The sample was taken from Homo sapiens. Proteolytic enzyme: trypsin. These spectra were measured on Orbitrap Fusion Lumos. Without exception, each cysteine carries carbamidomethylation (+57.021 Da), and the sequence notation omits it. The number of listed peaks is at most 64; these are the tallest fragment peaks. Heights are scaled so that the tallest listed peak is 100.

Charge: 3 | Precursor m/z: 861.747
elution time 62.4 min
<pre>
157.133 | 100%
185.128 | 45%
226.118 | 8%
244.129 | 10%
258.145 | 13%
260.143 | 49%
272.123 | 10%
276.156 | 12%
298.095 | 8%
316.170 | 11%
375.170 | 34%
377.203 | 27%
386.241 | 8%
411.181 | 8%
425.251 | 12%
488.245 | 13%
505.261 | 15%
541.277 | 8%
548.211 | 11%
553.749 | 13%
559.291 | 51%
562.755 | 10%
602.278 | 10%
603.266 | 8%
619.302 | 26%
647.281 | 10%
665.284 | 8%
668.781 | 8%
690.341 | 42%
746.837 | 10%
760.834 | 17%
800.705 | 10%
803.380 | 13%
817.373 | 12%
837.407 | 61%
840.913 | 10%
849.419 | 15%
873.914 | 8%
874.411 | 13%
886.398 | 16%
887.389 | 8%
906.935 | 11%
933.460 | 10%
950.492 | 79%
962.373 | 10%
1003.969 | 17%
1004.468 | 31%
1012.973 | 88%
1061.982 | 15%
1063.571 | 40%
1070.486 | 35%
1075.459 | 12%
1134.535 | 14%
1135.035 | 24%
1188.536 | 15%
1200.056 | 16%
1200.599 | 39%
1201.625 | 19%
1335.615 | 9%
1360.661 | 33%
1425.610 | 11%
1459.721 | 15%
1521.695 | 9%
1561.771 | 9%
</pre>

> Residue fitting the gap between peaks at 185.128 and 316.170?
Taking the difference yields 131.042, in agreement with methionine (M), residue mass 131.040.

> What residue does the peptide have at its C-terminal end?
Lysine, symbol K.

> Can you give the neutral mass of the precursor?
2582.219 Da. Working: subtract the proton mass 1.00728 from the m/z, then multiply by 3.

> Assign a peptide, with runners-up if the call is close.
AIMKDPDDHTVCHLLFANQTEK - near certain

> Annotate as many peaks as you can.
y2 276.156
y3 377.203
y4 505.261
y5 619.302
y6 690.341
y7 837.407
y8 950.492
y9 1063.571
y11 1360.661
y12 1459.721
y14++ 849.419
y15++ 906.935
y17++ 1012.973
y18++ 1070.486
y19++ 1134.535
y20++ 1200.056
b2 185.128
b3 316.170
b5 559.291
b8 886.398
b10++ 562.755
b13++ 760.834
b14++ 817.373
b15++ 873.914
y2-H2O 258.145
y4-H2O++ 244.129
y5-NH3 602.278
y8-NH3 933.460
y14-NH3++ 840.913
y17-H2O++ 1003.969
y17-NH3++ 1004.468
y18-NH3++ 1061.982
b5-H2O 541.277
b10-H2O++ 553.749
a2 157.133
int MK 260.143
int CH 298.095
int MKD 375.170
int CHL 411.181
int PDDHTV 665.284
b15++ 13C 874.411
y19++ 13C 1135.035

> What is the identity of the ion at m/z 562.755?
The ion b10++ accounts for m/z 562.755: the first 10 residues (AIMKDPDDHT), charge 2+.

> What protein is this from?
NADH-cytochrome b5 reductase 3 (CYB5R3, P00387), residues 193 to 214.

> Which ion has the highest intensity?
At m/z 157.133: a2, corresponding to the first 2 residues (AI), charge 1+, minus CO.